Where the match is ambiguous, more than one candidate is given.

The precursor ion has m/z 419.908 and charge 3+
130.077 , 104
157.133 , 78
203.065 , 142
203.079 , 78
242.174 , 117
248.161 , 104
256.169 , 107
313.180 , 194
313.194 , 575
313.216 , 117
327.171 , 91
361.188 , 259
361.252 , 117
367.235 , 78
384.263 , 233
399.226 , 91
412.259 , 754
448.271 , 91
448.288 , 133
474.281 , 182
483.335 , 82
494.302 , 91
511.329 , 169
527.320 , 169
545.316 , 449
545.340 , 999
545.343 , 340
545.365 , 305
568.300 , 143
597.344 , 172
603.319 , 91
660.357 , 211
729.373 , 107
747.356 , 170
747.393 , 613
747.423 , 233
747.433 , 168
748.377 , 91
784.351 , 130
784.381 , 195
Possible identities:
* LAQVVSDPSLTK	0.99
Modifications: none
Molecular formula: C55H96N14O19
Theoretical neutral mass: 1256.6976 Da
Observed mass: 1256.702 Da
Order not fixed by the main ion series: L1-Q3, T11-K12
Peaks accounted for: 545.340 -> y5, 412.259 -> b4, 747.393 -> y7, 313.194 -> b3, 384.263 -> a4, 660.357 -> y6, 511.329 -> b5, 527.320 -> y5-18, 203.065 -> internal-SD, 361.252 -> y3, 729.373 -> y7-18, 248.161 -> y2, 399.226 -> internal-PSLT, 448.271 -> y4, 494.302 -> b5-17, 483.335 -> a5, 157.133 -> a2

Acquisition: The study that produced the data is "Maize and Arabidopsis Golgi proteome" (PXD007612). Species in the dataset: Arabidopsis thaliana and Zea mays. The study compares the proteomes of ER and Golgi membranes isolated by flotation centrifugation from etiolated maize coleoptiles and young Arabidopsis leaves, focusing on cell wall synthesis enzymes. Maize Golgi membranes were further separated by free-flow electrophoresis into fractions to examine how the proteins are distributed across them. Digest: trypsin. The mass spectrometer was TripleTOF 5600.